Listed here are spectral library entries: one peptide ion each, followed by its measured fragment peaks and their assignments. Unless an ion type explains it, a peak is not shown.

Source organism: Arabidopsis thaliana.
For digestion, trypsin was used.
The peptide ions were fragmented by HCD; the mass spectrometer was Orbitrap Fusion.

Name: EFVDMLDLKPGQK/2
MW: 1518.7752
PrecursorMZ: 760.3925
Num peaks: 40
104.053 2 immonium M
120.080 8 immonium F
129.102 11 y1-H2O
147.112 6 y1
215.102 11 int(VD)
219.079 5 int(DM-CO)
242.185 4 int(LK)
245.131 3 int(ML)
247.073 7 int(DM)
249.123 53 a2
259.107 14 b2-H2O
277.118 45 b2
283.140 8 int(PGQ)
332.193 6 y3
346.142 4 int(VDM)
358.176 9 b3-H2O
360.159 9 int(DML)
362.170 4 int(FVD)
411.234 6 y4-H2O
412.217 3 y4-NH3
429.245 100 y4
449.772 3 y8²⁺
459.226 3 int(VDML)
473.203 24 b4-H2O
475.187 13 int(DMLD)
491.213 10 b4
515.292 9 y9²⁺
557.340 18 y5
572.807 8 y10²⁺
604.245 4 b5-H2O
622.338 9 y11²⁺
670.424 25 y6
687.342 3 b12²⁺
751.388 8 precursor-H2O²⁺
785.451 36 y7
898.536 33 y8
1029.574 14 y9
1126.597 3 y10-H2O
1144.600 31 y10
1243.669 15 y11
Assignment confidence: 0.99

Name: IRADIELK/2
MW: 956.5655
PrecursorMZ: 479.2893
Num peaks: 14
84.081 16 immonium K-NH3
86.096 30 immonium L/I
102.055 10 immonium E
129.102 27 y1-H2O
130.086 25 y1-NH3
147.112 34 y1
260.197 37 y2
270.193 7 b2
456.257 33 b4
502.325 8 y4
569.342 20 b5
670.385 17 a6
698.384 100 b6
811.473 15 b7
Assignment confidence: 0.98

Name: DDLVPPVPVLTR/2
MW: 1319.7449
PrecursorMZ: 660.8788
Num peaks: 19
169.133 3 int(VP-CO)
195.111 1 int(PP)
197.128 3 int(VP)
203.067 2 a2
231.061 10 b2
294.181 3 int(VPP)
316.149 7 a3
342.722 1 y6²⁺
344.145 29 b3
391.249 3 y7²⁺
415.218 1 a4
439.776 73 y8²⁺
443.211 3 b4
585.372 15 y5
684.436 2 y6
781.494 14 y7
861.519 5 y8-NH3
878.545 100 y8
977.613 3 y9
Assignment confidence: 0.99